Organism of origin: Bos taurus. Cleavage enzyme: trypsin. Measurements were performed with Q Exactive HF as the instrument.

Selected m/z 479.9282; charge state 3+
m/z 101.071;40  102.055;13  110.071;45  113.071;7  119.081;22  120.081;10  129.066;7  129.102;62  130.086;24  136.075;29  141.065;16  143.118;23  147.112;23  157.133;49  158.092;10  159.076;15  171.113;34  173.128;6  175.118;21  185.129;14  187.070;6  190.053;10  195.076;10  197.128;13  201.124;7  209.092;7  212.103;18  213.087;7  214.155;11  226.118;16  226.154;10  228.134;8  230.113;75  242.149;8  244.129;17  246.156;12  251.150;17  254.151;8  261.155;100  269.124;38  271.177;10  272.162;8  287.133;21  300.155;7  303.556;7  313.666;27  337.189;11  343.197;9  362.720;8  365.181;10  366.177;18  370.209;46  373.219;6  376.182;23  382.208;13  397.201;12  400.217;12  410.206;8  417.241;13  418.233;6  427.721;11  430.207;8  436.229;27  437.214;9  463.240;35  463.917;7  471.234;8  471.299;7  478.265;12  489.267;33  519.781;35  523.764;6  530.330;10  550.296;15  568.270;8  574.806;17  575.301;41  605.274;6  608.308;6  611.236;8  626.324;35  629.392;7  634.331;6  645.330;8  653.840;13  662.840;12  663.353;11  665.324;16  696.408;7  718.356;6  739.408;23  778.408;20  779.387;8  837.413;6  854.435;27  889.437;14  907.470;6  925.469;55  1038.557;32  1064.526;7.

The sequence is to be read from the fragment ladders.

Precursor (3+) at m/z 479.9282: neutral mass 1436.763 Da.

In the y series, reading runs from the C-terminus and begins at water plus a proton (19.018):
y1 147.112: +128.094 = K
y2 261.155: +114.043 = N
y3 376.182: +115.027 = D
y4 489.267: +113.085 = L/I
y5 626.324: +137.057 = H
y6 739.408: +113.084 = L/I
y7 854.435: +115.027 = D
y8 925.469: +71.034 = A
y9 1038.557: +113.088 = L/I
Going from the last y ion to the whole peptide (MH+): 399.21 = residues not identified by this step

b-ion ladder, read starting at the N-terminus, from a single proton (1.007):
b2 171.113: +170.106 = perhaps A + V, or G + L/I (order unknown)
b3 272.162: +101.049 = T
b4 400.217: +128.055 = Q

Putting the steps together: {170.106}TQLADLHLDNK. This is not a full sequence. Each L may be isoleucine.

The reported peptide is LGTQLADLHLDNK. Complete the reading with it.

170.106 Da is LG, whose residues add up to 170.106.
Total: 1436.762 Da calculated, 1436.763 Da from the precursor.

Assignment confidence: near certain
Peaks accounted for:
Imm-Q	101.071
Imm-H	110.071
y1-H2O	129.102
y1-NH3	130.086
GT-H2O internal	141.065
a2	143.118
y1	147.112
LA-CO internal	157.133
GT internal	159.076
b2	171.113
LA internal	185.129
AD internal	187.070
TQ-H2O internal	212.103
QL-CO internal	214.155
TQ internal	230.113
QL internal	242.149
y2-NH3	244.129
LH internal	251.150
b3-H2O	254.151
y2	261.155
GTQ-H2O internal	269.124
b3	272.162
GTQ internal	287.133
LAD internal	300.155
y5++	313.666
TQL internal	343.197
DLH internal	366.177
y6++	370.209
y3	376.182
b4-H2O	382.208
b4	400.217
y7++	427.721
ADLH internal	437.214
y8++	463.240
y4	489.267
y9++	519.781
y10-H2O++	574.806
y10-NH3++	575.301
y5-H2O	608.308
y5	626.324
y11++	634.331
y12-H2O++	653.840
y12++	662.840
y6	739.408
y7-NH3	837.413
y7	854.435
y8-H2O	907.470
y8	925.469
y9	1038.557